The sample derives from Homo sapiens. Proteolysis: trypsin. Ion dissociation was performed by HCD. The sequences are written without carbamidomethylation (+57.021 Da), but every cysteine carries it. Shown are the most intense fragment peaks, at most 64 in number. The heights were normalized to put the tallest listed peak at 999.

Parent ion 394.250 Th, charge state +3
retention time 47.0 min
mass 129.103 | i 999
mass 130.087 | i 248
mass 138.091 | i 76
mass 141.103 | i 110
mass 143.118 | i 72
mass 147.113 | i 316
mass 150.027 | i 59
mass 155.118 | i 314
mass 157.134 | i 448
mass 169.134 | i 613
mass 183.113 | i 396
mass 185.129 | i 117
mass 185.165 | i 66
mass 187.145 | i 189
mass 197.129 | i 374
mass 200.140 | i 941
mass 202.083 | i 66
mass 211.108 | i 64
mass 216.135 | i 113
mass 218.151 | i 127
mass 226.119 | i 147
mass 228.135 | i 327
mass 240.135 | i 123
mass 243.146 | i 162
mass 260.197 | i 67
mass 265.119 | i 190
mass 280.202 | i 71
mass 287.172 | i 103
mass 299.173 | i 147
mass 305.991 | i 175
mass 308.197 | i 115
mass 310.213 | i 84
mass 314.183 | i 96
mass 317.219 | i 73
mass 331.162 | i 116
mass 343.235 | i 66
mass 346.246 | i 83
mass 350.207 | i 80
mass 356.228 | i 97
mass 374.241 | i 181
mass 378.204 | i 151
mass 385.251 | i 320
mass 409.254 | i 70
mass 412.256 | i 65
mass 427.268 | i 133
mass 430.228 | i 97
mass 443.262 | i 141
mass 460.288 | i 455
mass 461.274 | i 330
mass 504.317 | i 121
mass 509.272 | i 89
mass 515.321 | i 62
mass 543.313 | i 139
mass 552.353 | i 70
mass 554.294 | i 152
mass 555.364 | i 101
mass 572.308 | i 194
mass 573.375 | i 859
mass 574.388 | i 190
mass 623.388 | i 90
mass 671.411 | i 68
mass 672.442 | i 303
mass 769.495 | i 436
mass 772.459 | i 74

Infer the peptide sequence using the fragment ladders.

At charge 3+, a precursor m/z of 394.250 gives a neutral mass of 1179.728 Da.

The y-ion series, read from the C-terminus, with a start of 19.018 (water plus a proton):
y1 147.113: +128.095 = K
y2 218.151: +71.038 = A
y3 346.246: +128.095 = K
y4 460.288: +114.042 = N
y5 573.375: +113.087 = L/I
y6 672.442: +99.067 = V
y7 769.495: +97.053 = P
From the final y ion to the full peptide (MH+): 411.24 = a stretch that the mass alone does not identify

Here is the b series, read from the N-terminus and starting from a proton (1.007):
b2 228.135: +227.128 = perhaps A + R, or L/I + N, or Q + V (order unknown)
b3 299.173: +71.038 = A
b4 412.256: +113.083 = L/I

Combined: <227.128>ALPVLNKAK. These steps give only the mass of each gap. L stands for leucine or isoleucine, which have the same mass.

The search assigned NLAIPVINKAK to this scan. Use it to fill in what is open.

The gap of 227.128 is NL, calculated 227.127.
Its calculated mass is 1179.734 Da, and the precursor gives 1179.728.

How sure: 0.90
Assignments: 147.11 -> y1; 218.15 -> y2; 346.25 -> y3; 460.29 -> y4; 573.38 -> y5; 672.44 -> y6; 769.50 -> y7; 385.25 -> y7++; 228.14 -> b2; 299.17 -> b3; 412.26 -> b4; 129.10 -> y1-H2O; 130.09 -> y1-NH3; 443.26 -> y4-NH3; 211.11 -> b2-NH3; 200.14 -> a2; 310.21 -> IPV internal; 314.18 -> NKA internal; 356.23 -> INK internal; 427.27 -> INKA internal; 552.35 -> PVINK internal; 623.39 -> PVINKA internal